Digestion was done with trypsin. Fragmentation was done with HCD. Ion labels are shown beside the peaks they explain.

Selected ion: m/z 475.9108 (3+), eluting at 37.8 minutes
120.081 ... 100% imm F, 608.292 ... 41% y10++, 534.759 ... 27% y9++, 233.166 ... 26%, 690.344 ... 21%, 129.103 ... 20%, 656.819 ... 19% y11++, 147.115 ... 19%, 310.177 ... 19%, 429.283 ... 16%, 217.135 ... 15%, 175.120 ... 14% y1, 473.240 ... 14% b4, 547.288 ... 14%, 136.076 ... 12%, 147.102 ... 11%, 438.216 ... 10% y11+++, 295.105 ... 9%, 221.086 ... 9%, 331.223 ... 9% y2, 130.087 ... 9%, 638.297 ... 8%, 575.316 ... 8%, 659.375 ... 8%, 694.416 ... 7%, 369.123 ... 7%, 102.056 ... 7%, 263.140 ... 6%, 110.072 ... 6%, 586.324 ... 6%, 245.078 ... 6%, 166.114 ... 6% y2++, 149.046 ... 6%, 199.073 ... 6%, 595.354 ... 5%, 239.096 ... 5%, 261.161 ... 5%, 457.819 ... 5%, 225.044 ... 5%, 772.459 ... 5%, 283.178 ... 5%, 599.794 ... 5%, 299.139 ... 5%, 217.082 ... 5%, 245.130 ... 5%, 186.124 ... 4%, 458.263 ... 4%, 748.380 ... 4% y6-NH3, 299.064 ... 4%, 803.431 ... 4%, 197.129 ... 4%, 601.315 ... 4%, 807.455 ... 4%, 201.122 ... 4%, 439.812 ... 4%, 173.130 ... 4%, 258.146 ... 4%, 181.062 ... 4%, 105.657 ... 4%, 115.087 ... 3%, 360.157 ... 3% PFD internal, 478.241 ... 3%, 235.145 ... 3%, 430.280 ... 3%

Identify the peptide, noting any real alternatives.
IPFDSTFATDRR (99%)